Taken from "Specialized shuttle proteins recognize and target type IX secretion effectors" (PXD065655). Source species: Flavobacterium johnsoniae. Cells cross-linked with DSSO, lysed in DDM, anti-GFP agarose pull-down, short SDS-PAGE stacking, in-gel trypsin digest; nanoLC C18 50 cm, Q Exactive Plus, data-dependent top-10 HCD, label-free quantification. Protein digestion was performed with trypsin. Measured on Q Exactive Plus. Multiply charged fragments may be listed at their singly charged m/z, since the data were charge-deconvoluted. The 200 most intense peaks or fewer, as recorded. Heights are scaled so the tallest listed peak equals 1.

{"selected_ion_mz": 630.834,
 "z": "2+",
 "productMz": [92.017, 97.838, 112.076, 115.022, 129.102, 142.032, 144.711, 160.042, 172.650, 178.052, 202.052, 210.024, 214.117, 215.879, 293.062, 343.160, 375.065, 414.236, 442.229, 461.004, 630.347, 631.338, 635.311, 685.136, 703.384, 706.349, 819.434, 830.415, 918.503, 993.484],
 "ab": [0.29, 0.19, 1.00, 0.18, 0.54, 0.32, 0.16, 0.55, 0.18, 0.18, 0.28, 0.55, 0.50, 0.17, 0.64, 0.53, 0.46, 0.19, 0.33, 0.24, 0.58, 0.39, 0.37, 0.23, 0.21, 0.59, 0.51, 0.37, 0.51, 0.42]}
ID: K[Formyl]GEVIAWSSAGK - 40%
Precursor neutral mass: 1259.653 Da
Ions assigned: 635.311 is y6 | 706.349 is y7 | 819.434 is y8 | 918.503 is y9 | 214.117 is b2 | 343.160 is b3 | 442.229 is b4 | 129.102 is a1 | 414.236 is a4